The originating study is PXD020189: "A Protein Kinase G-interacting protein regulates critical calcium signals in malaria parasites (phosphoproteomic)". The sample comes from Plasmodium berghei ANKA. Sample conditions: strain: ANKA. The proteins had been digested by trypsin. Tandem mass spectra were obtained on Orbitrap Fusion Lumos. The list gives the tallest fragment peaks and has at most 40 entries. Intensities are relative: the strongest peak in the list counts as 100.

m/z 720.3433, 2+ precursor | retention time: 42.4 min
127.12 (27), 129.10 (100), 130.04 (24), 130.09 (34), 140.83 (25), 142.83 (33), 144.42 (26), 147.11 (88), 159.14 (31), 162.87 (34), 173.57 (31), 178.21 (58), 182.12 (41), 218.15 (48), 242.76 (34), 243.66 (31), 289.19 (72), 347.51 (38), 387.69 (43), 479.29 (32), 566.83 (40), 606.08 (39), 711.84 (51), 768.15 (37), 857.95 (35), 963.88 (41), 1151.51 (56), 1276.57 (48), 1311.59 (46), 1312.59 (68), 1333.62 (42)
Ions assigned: {"y1 +K": 147.11, "y2 +A": 218.15, "y3 +A": 289.19, "y12": 1311.59, "b10": 1151.51, "y1-H2O": 129.10, "y1-NH3": 130.09, "precursor-NH3²⁺": 711.84, "y12 M+1": 1312.59}
Top candidate: KGPNFEFSEDAAK
Match confidence: 90%
Bond coverage: 4 of 12
Protein match: LCCL domain-containing protein (PBANKA_1035200, A0A509ANB6)
Residues: 438-450
Organism: Plasmodium berghei
Neutral mass: 1438.672 Da
Order not shown by the fragments: G2-D10